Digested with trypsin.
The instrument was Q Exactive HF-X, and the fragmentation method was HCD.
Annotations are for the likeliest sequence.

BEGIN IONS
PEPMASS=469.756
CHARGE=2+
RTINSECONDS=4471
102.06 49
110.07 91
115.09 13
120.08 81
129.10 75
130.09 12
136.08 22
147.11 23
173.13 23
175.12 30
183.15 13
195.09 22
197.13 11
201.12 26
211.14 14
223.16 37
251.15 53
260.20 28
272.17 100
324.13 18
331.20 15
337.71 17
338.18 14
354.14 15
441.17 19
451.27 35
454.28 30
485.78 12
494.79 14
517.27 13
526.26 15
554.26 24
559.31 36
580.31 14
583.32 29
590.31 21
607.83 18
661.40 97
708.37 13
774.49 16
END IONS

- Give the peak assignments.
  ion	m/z
y1 +R	175.12
y2 +P	272.17
y5 +SLS	559.31
b5	580.31
y4-H2O	454.28
a1	102.06
HLS internal	338.18
HLSL internal	451.27
imm. H	110.07

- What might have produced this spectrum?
    EHLSLSPR - 95%

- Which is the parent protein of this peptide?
  TL antigen (Q95551), residues 354 to 361 (other genes whose proteins hold it: 2).

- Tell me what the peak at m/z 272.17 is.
  The m/z 272.17 peak is y2, meaning the last 2 residues (PR), charge 1+.

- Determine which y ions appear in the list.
  y1, y2 and y5.